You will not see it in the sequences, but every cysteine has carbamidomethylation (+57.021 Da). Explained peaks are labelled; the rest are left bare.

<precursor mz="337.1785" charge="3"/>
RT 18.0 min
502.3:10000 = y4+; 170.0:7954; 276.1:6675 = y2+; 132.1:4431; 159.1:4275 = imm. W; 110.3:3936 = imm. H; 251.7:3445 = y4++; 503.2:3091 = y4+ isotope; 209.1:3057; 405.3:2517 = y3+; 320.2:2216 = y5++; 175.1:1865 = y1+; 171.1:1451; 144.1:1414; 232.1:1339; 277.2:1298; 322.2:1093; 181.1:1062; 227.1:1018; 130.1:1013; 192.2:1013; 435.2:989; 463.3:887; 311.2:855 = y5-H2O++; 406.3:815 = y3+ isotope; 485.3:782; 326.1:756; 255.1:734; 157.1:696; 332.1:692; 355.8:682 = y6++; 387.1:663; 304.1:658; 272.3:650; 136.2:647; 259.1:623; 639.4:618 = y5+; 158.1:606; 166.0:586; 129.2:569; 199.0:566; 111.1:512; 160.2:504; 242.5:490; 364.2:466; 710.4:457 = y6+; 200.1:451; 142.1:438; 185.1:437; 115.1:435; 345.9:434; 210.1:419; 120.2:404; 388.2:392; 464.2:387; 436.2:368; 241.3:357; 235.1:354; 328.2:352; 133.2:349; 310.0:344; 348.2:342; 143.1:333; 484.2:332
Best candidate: WIAHPETR
Estimated probability: 99%
Modified residues: none | Calculated monoisotopic mass: 1008.5141 Da | Error: -0.4 ppm | Share of listed intensity explained: 47% | Bonds covered: 6 of 7 | Observed mass: 1008.514 Da

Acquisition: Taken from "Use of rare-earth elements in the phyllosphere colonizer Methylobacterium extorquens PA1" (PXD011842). Sample: Methylorubrum extorquens PA1. Sample conditions: strain: PA1; material: bacterial cells; setting: in planta (Arabidopsis thaliana phyllosphere). Peptides were generated by digestion with trypsin. Instrument and fragmentation method: Orbitrap Fusion, HCD. Fragments were measured at unit resolution, so match them within 0.5 m/z.